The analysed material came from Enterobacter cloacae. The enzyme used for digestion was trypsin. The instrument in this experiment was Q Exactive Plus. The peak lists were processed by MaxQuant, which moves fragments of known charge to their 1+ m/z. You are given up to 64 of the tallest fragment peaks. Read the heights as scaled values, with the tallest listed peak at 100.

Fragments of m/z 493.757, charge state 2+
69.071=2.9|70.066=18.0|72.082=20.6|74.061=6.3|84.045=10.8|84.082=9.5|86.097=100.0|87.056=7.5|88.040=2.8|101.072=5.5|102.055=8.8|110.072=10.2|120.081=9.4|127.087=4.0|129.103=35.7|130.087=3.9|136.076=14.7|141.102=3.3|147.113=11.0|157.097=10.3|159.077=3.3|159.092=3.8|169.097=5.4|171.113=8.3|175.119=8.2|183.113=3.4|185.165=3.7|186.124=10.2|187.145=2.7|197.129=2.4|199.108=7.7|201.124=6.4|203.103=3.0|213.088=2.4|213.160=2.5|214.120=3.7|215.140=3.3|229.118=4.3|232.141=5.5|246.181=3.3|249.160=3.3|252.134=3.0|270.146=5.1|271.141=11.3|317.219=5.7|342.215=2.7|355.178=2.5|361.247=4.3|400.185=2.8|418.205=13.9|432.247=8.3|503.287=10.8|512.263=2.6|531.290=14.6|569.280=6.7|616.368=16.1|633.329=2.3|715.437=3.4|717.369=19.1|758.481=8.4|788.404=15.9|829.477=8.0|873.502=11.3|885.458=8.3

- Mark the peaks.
  175.12: y(1) +R, 232.14: y(2) +G, 418.21: y(4) +GE, 531.29: y(5) +L, 717.37: y(6) +W, 788.40: y(7) +A, 885.46: y(8) +P, 199.11: b(2) +TP, 270.15: b(3) +A, 252.13: b(3)-H2O, 74.06: a(1), 171.11: a(2), 141.10: PA-CO internal, 169.10: PA internal, 355.18: PAW internal, 70.07: immonium P, 84.05: immonium E-H2O, 86.10: immonium L/I, 102.06: immonium E, 159.09: immonium W

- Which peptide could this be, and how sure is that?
    TPAWLGEGR - 0.99

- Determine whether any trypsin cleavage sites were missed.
  No, none.

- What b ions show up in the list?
  b2 and b3.

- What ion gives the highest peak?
  The m/z 86.097 peak is immonium L/I, meaning the immonium ion of leucine or isoleucine.